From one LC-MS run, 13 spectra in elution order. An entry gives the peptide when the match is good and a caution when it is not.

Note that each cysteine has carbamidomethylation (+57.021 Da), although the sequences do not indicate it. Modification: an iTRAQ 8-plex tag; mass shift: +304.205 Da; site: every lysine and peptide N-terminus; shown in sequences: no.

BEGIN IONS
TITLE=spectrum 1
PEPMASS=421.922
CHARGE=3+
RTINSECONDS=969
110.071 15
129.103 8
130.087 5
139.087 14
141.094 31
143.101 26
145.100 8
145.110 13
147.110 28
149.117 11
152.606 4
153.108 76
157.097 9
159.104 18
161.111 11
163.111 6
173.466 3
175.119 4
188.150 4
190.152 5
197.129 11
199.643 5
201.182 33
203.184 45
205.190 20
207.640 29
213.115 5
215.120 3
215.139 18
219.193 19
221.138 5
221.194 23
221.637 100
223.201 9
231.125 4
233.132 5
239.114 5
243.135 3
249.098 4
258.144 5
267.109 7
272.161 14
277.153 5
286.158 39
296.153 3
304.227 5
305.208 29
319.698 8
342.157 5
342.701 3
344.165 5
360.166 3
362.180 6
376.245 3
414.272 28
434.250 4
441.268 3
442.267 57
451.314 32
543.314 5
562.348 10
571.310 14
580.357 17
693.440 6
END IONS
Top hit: no peptide assigned

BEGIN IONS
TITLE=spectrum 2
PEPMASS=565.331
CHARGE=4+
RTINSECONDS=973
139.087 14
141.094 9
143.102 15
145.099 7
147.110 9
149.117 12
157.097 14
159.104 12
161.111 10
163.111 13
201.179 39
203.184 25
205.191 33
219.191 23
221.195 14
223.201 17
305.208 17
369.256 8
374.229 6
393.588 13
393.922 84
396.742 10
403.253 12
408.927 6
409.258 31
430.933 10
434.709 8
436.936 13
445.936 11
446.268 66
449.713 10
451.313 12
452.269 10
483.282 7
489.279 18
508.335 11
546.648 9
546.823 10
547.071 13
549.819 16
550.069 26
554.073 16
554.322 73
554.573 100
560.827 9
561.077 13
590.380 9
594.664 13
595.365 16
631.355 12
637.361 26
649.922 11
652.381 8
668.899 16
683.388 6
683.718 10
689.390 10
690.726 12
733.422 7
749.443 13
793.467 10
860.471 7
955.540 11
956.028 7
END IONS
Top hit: KKEEPTSGK + a calcium ion in place of two protons (+37.947 Da) (site open) (prob. 0.90)
Fragment ions:
305.208	whole tag
369.256	b1^2+
446.268	b3^3+
451.313	y1
489.279	b4^3+
508.335	y2
560.827	parent-H2O^4+
561.077	parent-NH3^4+
595.365	y3
668.899	b3^2+
733.422	b4^2+
793.467	y5

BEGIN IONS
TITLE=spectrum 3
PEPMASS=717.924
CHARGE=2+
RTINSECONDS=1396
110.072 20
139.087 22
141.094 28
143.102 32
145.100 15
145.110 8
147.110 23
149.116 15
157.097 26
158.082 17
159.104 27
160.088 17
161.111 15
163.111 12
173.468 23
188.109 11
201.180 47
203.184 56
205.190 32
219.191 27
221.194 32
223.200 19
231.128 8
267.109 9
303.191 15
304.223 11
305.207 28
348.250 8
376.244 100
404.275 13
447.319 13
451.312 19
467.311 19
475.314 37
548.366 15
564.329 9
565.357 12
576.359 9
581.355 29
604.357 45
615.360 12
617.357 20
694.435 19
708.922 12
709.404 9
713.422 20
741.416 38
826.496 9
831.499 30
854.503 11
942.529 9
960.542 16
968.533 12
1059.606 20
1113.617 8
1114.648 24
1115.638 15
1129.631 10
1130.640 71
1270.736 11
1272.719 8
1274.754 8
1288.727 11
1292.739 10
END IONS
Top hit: unknown

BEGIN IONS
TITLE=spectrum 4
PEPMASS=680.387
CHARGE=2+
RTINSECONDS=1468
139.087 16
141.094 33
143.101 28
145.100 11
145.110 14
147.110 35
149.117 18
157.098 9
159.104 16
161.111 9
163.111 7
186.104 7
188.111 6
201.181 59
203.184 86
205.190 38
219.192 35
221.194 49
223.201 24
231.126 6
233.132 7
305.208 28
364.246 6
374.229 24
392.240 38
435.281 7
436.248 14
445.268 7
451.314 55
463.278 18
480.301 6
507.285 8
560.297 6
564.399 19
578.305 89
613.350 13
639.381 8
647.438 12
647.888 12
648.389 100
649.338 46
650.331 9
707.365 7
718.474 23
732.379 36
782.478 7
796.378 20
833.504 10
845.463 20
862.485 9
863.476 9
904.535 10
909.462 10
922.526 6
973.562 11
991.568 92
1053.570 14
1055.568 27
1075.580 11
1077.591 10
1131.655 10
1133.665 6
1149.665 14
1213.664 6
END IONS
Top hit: SADAM(+15.99)LK (prob. 0.99)
Fragment ions:
364.246	a1
392.240	b1
435.281	a2
445.268	b2-H2O
451.314	y1
463.278	b2
560.297	b3-H2O
564.399	y2
578.305	b3
647.438	y3-CH4SO
648.389	parent-CH4SO^2+
649.338	b4
718.474	y4-CH4SO
732.379	b5-CH4SO
782.478	y4
796.378	b5
845.463	b6-CH4SO
904.535	y6-CH4SO
909.462	b6

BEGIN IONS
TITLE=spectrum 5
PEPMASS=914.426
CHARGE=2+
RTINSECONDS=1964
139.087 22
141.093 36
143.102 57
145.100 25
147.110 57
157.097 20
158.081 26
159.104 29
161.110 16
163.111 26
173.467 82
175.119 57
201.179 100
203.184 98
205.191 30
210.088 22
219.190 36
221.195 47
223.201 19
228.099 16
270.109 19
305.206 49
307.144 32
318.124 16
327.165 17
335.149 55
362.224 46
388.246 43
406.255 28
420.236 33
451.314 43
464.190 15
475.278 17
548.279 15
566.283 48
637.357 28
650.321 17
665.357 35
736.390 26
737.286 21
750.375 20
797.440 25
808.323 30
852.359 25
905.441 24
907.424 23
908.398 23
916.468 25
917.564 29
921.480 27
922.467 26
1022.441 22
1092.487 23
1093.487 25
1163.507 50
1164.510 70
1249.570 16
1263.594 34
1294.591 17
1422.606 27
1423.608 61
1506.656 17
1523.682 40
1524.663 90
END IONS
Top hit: TCVAANVAGSEECR (prob. 0.99)
Fragment ions:
175.119	y1
318.124	y2-NH3
335.149	y2
406.255	b1
464.190	y3
548.279	b2-H2O
566.283	b2
637.357	a3
665.357	b3
736.390	b4
737.286	y6
808.323	y7
905.441	parent-H2O^2+
921.480	b6
1092.487	y10
1093.487	y10 M+1
1163.507	y11
1164.510	y11 M+1
1422.606	y13

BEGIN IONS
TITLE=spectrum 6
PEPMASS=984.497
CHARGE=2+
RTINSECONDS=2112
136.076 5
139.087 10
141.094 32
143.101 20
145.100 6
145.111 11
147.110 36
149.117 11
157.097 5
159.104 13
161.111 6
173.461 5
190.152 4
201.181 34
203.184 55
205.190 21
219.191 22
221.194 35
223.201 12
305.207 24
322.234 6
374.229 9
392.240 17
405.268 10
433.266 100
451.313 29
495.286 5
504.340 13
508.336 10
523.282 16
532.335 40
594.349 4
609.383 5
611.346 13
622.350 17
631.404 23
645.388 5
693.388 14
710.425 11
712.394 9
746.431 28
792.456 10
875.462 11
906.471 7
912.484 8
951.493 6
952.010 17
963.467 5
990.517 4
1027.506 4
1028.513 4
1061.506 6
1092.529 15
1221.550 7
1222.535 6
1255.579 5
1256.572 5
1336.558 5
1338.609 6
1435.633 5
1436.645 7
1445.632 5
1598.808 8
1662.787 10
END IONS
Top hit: SMVAVM(+15.99)DSDTTGK picked at isotope +2 (prob. 0.80)
Fragment ions:
392.240	b1
451.313	y1
495.286	a2
508.336	y2
523.282	b2
594.349	a3
609.383	y3
622.350	b3
693.388	b4
710.425	y4
792.456	b5
912.484	y6
990.517	b7-CH4SO
1027.506	y7
1028.513	y7 M+1
1256.572	b9

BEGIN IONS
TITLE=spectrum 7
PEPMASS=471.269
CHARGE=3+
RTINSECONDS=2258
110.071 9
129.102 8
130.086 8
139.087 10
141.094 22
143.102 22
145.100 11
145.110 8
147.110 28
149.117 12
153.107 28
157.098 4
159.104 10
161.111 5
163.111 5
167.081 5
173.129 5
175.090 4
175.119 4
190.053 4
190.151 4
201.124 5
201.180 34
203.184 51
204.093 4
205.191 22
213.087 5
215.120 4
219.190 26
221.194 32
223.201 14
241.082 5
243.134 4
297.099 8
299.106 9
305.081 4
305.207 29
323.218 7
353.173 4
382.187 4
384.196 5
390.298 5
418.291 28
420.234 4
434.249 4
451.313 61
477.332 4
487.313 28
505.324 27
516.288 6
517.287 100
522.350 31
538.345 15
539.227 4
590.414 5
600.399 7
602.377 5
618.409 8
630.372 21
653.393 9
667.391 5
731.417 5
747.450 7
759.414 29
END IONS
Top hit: PDIEMAK (prob. 0.98)
Fragment ions:
451.313	y1
505.324	y2-NH3
517.287	b2
522.350	y2
602.377	a3
630.372	b3
653.393	y3
731.417	a4
759.414	b4

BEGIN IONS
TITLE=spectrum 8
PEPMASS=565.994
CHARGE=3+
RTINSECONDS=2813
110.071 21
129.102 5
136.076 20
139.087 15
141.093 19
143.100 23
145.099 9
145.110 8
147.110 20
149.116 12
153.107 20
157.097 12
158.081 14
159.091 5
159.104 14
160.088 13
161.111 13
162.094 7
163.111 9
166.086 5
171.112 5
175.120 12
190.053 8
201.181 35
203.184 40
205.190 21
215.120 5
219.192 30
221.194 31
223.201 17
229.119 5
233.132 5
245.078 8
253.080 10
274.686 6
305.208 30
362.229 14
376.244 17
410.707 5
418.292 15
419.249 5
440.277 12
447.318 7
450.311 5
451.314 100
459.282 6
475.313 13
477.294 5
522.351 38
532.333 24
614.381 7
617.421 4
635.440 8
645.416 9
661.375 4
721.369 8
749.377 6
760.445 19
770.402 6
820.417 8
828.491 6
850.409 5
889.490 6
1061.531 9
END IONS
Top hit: GLGLDEN(+0.98)GLAK (prob. 0.90)
Fragment ions:
305.208	whole tag
362.229	b1
447.318	a2
451.314	y1
475.313	b2
522.351	y2
532.333	b3
617.421	y3-H2O
635.440	y3
645.416	b4
760.445	b5
889.490	b6
1061.531	b8

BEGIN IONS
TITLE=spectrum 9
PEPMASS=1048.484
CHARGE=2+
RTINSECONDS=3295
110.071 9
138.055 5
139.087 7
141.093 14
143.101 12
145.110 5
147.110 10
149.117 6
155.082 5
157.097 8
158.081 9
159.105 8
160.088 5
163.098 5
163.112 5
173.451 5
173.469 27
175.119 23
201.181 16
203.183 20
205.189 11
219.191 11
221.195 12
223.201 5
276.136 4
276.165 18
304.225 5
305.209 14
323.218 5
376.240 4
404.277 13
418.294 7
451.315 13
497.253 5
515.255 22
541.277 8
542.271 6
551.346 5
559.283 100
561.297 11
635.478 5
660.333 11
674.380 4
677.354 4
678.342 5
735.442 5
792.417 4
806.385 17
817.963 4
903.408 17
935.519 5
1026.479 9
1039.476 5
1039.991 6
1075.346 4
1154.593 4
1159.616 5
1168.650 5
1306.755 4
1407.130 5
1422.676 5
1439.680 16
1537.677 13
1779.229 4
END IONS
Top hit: VFAENEYGIGDPGETR + a calcium ion in place of two protons (+37.947 Da) (site open) (prob. 0.40)
Fragment ions:
175.119	y1
276.165	y2
305.209	whole tag
404.277	b1
541.277	y5-H2O
551.346	b2
559.283	y5
903.408	b5
1039.476	parent-H2O^2+
1422.676	b10
1537.677	b11

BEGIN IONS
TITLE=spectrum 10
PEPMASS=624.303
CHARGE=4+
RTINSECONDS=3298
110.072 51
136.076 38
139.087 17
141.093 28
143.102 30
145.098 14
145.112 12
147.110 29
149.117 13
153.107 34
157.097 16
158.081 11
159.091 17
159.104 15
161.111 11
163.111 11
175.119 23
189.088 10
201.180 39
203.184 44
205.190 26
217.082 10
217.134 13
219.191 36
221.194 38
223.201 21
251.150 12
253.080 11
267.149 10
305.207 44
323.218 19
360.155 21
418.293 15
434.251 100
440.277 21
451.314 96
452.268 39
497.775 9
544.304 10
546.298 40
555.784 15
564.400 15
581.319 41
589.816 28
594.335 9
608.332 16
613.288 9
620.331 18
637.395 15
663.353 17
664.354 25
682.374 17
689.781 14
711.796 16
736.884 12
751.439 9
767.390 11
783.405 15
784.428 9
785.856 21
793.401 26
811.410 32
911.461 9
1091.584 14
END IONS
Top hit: FETEISEEDIHANWK and a calcium ion in place of two protons (+37.947 Da), position not fixed by the fragments (prob. 0.85)
Fragment ions:
110.072	imm(H)
159.091	imm(W)
451.314	y1
581.319	b2
594.335	y7^2+
637.395	y2
664.354	b3-H2O
682.374	b3
751.439	y3
785.856	y10^2+
793.401	b4-H2O
811.410	b4

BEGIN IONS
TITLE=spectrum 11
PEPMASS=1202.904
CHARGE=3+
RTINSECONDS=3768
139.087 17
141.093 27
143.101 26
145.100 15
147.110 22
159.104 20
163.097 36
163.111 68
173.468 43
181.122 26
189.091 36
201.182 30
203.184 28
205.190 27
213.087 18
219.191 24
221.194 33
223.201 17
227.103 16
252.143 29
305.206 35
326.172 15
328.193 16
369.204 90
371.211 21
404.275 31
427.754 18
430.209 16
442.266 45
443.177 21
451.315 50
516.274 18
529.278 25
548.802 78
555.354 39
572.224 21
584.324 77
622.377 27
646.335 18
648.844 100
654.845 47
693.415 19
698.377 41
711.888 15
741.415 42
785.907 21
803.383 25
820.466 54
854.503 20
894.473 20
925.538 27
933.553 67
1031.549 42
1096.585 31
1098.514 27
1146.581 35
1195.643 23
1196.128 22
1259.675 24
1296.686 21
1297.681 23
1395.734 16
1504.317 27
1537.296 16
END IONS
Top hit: VSLTDIPTEDEALGTPEAGAATPM(+15.99)DWQEQGR picked at isotope +1 (prob. 0.35) or VSLTDIP(+15.99)TEDEALGTPEAGAATPMDWQEQGR picked at isotope +1 (prob. 0.05) or VSLTDIPTEDEALGTPEAGAATP(+15.99)MDWQEQGR picked at isotope +1 (prob. 0.05) or VSLTDIPTEDEALGTP(+15.99)EAGAATPMDWQEQGR picked at isotope +1 (prob. 0.05)
The peaks do not settle the modification site.
Fragment ions (top candidate):
404.275	b1
803.383	y6
820.466	b5
933.553	b6

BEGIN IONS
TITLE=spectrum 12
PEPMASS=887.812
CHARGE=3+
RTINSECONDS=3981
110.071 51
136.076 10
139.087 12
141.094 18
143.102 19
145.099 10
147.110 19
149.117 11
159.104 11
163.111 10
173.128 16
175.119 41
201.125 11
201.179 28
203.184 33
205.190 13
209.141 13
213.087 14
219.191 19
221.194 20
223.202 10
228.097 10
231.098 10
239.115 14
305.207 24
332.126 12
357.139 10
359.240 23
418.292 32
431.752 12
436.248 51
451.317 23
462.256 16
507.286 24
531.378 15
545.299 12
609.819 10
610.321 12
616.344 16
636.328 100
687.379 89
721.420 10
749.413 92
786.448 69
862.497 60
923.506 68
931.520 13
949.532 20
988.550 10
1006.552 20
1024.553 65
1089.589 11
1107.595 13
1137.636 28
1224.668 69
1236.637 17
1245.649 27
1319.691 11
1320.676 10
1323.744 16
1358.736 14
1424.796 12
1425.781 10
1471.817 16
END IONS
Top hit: MAEILSGTETVSLTHVAQEALR picked at isotope +1 (prob. 0.99)
Fragment ions:
110.071	imm(H)
173.128	int LS-CO
175.119	y1
201.125	int LS
213.087	int TE-H2O
231.098	int TE
239.115	int TH
359.240	y3
436.248	b1
462.256	y8^2+
507.286	b2
616.344	y5
636.328	b3
687.379	y6
721.420	a4
749.413	b4
786.448	y7
862.497	b5
923.506	y8
931.520	b6-H2O
949.532	b6
988.550	b7-H2O
1006.552	b7
1024.553	y9
1089.589	b8-H2O
1107.595	b8
1137.636	y10
1224.668	y11
1236.637	b9
1319.691	b10-H2O
1323.744	y12
1424.796	y13

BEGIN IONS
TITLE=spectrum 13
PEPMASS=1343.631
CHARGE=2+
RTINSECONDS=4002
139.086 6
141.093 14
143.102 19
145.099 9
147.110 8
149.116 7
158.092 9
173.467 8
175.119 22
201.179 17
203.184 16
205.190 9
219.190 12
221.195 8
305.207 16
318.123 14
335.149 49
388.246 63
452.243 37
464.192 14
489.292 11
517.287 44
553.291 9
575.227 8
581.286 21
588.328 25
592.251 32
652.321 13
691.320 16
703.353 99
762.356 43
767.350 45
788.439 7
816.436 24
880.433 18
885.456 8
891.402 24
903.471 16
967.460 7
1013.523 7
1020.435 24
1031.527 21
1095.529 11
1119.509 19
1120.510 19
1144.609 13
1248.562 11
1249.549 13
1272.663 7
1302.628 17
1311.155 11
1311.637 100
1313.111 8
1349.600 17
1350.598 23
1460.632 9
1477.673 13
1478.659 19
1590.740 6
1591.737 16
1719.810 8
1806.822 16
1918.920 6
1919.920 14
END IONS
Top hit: M(+15.99)EADLSQLQTEVEEAVQECR picked at isotope +1 (prob. 0.95)
Fragment ions:
158.092	y1-NH3
175.119	y1
318.123	y2-NH3
335.149	y2
452.243	b1
464.192	y3
553.291	a2
575.227	y4-NH3
581.286	b2
588.328	b3-CH4SO
592.251	y4
652.321	b3
691.320	y5
703.353	b4-CH4SO
762.356	y6
767.350	b4
816.436	b5-CH4SO
880.433	b5
891.402	y7
903.471	b6-CH4SO
967.460	b6
1020.435	y8
1031.527	b7-CH4SO
1095.529	b7
1119.509	y9
1120.510	y9 M+1
1144.609	b8-CH4SO
1248.562	y10
1349.600	y11
1350.598	y11 M+1
1460.632	y12-NH3
1477.673	y12
1590.740	y13
1591.737	y13 M+1
1918.920	y16
1919.920	y16 M+1

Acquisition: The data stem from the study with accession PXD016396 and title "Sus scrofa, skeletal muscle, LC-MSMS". Taxon: Sus scrofa domesticus. Weaned piglets were fed a control diet (1.31% lysine), a lysine-deficient diet (0.83%), or a lysine-deficient diet followed by rescue with the control level, to test whether satellite cells and the mTORC1 pathway mediate lysine-driven muscle growth. Longissimus dorsi muscle from day 28 was analysed by 8-plex iTRAQ proteomics, with the three diet groups multiplexed in each run. Sample details: run type: fraction series; strain: Duroc x Landrace x Large White crossbred; material: longissimus dorsi skeletal muscle; multiplexed diets: control (1.31% lysine), lysine deficiency (0.83% lysine), lysine rescue, pooled reference; fraction: 8. The sample was digested using trypsin. How were the spectra acquired? On Orbitrap Fusion, using HCD.